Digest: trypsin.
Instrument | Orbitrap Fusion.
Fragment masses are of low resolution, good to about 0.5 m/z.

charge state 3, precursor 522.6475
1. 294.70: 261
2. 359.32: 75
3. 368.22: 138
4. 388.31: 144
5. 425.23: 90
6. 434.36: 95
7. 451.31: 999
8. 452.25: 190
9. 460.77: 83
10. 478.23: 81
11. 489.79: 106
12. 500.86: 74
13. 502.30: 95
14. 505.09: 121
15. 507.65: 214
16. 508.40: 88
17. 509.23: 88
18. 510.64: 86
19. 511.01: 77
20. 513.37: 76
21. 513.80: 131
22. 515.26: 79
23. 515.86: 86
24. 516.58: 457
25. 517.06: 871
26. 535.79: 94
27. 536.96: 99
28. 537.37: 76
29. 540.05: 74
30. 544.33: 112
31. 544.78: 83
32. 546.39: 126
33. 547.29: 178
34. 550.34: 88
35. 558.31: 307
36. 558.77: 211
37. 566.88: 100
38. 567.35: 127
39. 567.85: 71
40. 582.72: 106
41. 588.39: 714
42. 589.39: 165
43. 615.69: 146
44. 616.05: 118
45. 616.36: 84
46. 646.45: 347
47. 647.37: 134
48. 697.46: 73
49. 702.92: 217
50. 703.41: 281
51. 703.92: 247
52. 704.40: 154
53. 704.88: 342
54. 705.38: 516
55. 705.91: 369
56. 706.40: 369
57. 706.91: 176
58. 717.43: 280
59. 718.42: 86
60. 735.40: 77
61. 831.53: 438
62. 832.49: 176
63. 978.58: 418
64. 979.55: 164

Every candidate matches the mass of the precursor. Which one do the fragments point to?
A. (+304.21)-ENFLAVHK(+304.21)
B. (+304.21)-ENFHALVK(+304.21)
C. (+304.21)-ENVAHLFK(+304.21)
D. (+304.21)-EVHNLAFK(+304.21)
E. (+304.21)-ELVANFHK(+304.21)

Candidate E. b and y ions matched: 7 for A, 9 for B, 8 for C, 5 for D and 16 for E.

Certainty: very high
Assigned peaks:
451.31: y1
588.39: y2
294.70: y2++
735.40: y3
368.22: y3++
425.23: y4++
460.77: y5++
510.64: y6++
566.88: y7++
547.29: b2
646.45: b3
717.43: b4
359.32: b4++
831.53: b5
978.58: b6
489.79: b6++
558.31: b7++
516.58: p-H2O+++
452.25: y1 isotope
589.39: y2 isotope
647.37: b3 isotope
832.49: b5 isotope
979.55: b6 isotope